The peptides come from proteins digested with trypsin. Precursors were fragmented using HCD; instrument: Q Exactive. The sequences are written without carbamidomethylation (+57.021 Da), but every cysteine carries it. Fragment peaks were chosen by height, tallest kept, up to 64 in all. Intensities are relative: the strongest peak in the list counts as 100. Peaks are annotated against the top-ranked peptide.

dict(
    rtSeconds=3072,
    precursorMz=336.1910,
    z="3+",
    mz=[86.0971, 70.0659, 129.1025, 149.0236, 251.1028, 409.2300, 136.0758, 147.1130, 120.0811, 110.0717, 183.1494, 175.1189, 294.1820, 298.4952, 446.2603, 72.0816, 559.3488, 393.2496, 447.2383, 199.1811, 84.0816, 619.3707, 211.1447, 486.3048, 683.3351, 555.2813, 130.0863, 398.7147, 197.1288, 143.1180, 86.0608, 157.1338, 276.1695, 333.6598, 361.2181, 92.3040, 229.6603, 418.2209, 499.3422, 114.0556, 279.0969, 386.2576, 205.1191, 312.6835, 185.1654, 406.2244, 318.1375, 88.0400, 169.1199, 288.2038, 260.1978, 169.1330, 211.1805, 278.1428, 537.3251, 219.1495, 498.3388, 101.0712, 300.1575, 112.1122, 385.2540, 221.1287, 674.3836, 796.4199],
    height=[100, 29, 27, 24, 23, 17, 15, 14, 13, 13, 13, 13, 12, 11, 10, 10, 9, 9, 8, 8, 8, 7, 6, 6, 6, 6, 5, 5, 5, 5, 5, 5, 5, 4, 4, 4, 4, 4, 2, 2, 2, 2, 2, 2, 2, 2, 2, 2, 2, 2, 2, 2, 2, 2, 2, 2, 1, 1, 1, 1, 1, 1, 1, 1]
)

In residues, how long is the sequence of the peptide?
Length: 8 residues.

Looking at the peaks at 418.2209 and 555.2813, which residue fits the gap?
gap=137.0604; residue=histidine (H); residue mass=137.0589

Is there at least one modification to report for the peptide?
Nope.

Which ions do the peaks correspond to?
175.1189 y1, 418.2209 y3, 555.2813 y4, 278.1428 y4++, 683.3351 y5, 796.4199 y6, 398.7147 y6++, 447.2383 y7++, 298.4952 y7+++, 211.1447 b2, 333.6598 y5-NH3++, 183.1494 a2, 70.0659 imm. P, 86.0971 imm. L/I, 101.0712 imm. Q, 110.0717 imm. H

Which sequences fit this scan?
1) LPLQHGWR	0.99